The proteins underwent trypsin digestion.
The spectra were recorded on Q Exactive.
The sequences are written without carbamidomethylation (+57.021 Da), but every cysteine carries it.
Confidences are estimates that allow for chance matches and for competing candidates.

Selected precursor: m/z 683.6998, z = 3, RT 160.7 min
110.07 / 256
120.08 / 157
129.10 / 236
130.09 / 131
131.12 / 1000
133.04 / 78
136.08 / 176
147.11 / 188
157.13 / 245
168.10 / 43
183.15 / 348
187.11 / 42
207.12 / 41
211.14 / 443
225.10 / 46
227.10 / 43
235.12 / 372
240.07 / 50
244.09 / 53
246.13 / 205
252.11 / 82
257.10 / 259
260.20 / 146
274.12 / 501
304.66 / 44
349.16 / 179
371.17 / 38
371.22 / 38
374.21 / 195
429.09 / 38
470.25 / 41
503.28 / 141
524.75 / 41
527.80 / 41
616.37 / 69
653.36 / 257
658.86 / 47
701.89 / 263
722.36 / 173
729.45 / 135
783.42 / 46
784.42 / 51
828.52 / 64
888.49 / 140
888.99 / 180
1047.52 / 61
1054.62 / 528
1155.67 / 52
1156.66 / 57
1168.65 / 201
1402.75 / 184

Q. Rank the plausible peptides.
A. LCPLYPHNPEVLLNELK 99%

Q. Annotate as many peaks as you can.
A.
- 110.07: imm. H
- 129.10: y1-H2O
- 130.09: y1-NH3
- 133.04: imm. C(cam)
- 136.08: imm. Y
- 147.11: y1
- 183.15: int PL-CO
- 207.12: int PH-CO
- 211.14: int PL
- 227.10: int PE
- 235.12: int PH
- 244.09: int NE
- 246.13: a2
- 252.11: int HN
- 260.20: y2
- 274.12: b2
- 349.16: int PHN
- 371.17: b3
- 371.22: y3-H2O
- 374.21: int PLY
- 503.28: y4
- 527.80: y9++
- 616.37: y5
- 653.36: y11++
- 701.89: y12++
- 722.36: int PLYPHN
- 729.45: y6
- 783.42: y13++
- 828.52: y7
- 888.49: y15++
- 888.99: y15++ 13C
- 1054.62: y9
- 1168.65: y10
- 1402.75: y12